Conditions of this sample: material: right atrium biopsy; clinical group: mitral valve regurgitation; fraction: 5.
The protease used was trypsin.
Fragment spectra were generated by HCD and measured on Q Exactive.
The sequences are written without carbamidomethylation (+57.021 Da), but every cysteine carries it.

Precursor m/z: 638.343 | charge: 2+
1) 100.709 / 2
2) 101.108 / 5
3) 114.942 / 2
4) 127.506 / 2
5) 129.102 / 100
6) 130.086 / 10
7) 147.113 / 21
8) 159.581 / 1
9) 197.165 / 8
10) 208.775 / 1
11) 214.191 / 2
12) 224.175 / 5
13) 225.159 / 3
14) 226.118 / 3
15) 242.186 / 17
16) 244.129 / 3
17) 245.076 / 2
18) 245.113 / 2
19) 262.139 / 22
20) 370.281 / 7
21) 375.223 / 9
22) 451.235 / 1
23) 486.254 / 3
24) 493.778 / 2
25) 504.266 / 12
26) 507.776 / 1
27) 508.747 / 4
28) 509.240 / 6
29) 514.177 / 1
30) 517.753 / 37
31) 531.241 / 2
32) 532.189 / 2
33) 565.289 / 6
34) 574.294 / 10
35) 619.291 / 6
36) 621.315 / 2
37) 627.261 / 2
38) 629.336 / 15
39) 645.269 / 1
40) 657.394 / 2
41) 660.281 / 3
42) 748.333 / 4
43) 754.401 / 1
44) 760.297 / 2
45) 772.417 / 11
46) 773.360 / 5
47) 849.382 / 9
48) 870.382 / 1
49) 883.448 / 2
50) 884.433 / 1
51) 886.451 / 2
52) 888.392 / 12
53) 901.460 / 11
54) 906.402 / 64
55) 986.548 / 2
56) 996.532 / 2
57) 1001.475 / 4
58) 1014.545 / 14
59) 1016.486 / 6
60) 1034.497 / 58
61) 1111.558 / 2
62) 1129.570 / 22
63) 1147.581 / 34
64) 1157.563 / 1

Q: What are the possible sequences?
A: KLKGTEDELDK - near certain, 99%

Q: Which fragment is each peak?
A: a1 101.108 | y1-H2O 129.102 | y1-NH3 130.086 | y1 147.113 | a2 214.191 | b2-H2O 224.175 | b2-NH3 225.159 | b2 242.186 | y2-H2O 244.129 | internal-ED 245.076 | y2-NH3 245.113 | y2 262.139 | b3 370.281 | y3 375.223 | b8²⁺ 451.235 | y4-H2O 486.254 | y4 504.266 | b9²⁺ 507.776 | y9-H2O²⁺ 508.747 | y9-NH3²⁺ 509.240 | y9²⁺ 517.753 | b10²⁺ 565.289 | y10²⁺ 574.294 | y5 619.291 | p-H2O²⁺ 629.336 | b6 657.394 | y6 748.333 | b7-H2O 754.401 | b7 772.417 | y7 849.382 | b8-H2O 883.448 | b8-NH3 884.433 | y8-H2O 888.392 | b8 901.460 | y8 906.402 | a9 986.548 | b9-H2O 996.532 | b9 1014.545 | y9-H2O 1016.486 | y9 1034.497 | b10-H2O 1111.558 | b10 1129.570 | y10 1147.581

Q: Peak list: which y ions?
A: y1, y2, y3, y4, y5, y6, y7, y8, y9 and y10.

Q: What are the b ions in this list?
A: b2, b3, b6, b7, b8, b9 and b10.